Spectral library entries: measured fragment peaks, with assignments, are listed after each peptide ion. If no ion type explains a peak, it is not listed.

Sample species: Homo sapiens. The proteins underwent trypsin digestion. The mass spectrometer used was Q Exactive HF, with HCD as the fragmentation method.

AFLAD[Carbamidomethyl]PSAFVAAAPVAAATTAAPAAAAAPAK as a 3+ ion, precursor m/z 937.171
197.128	30	int(PV)
219.113	34	b(2)
240.134	22	int(AAP)
244.093	9	int(AD[Carbamidomethyl])
256.129	9	int(PSA)
268.165	49	int(APV)
311.170	22	int(AAAP)
315.202	45	y(3)
332.197	34	b(3)
339.203	37	int(AAPV)
357.177	15	int(LAD[Carbamidomethyl])
382.209	25	int(PAAAA)
386.240	29	y(4)
403.236	9	b(4)
410.241	17	int(PVAAA)
453.245	36	int(PAAAAA)
457.277	18	y(5)
504.246	9	int(FLAD[Carbamidomethyl])
575.284	18	b(5)
767.441	100	y(9)
830.406	16	b(8)
838.479	69	y(10)
909.515	47	y(11)
959.461	15	b(9)-H2O
1010.565	36	y(12)
1111.619	38	y(13)
1147.582	21	b(11)
1218.627	17	b(12)
1253.680	9	y(15)
1287.690	27	y(29)-NH3 2+
1289.655	53	b(13)
Estimated confidence: 90%

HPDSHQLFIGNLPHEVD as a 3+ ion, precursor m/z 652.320
207.124	8	a(2)
235.120	44	b(2)
332.134	7	b(3)-H2O
342.645	12	b(6)-H2O 2+
351.651	100	b(6) 2+
364.160	16	int(PHE)
408.194	41	b(7) 2+
463.231	11	int(PHEV)
481.729	20	b(8) 2+
499.218	10	y(4)
556.226	15	b(5)-H2O
565.239	12	int(PDSHQ)
566.783	7	b(10) 2+
574.237	30	b(5)
578.258	7	y(5)-H2O
596.268	40	y(5)
623.801	9	b(11) 2+
624.306	9	b(11) 2+ 13C
678.318	9	int(PDSHQL)
680.346	8	b(12) 2+
702.300	10	b(6)
797.376	7	b(7)-H2O
880.414	21	y(8)
993.505	12	y(9)
1140.576	8	y(10)
Estimated confidence: 99%

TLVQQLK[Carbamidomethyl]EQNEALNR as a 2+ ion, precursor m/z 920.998
175.119	26	y(1)
187.144	52	a(2)
215.139	92	b(2)
228.134	30	int(VQ)
257.125	19	int(QQ)
314.208	19	b(3)
356.193	18	int(VQQ)
473.281	42	y(4)
716.369	26	y(6)
755.890	62	y(12)-NH3 2+
764.400	29	y(12) 2+
813.937	22	y(13) 2+
814.438	28	y(13) 2+ 13C
827.409	17	y(7)-NH3
844.431	47	y(7)
973.470	100	y(8)
1158.588	98	y(9)
1271.672	98	y(10)
1382.710	22	y(11)-NH3
1399.731	49	y(11)
1510.776	19	y(12)-NH3
1527.782	33	y(12)
Estimated confidence: 90%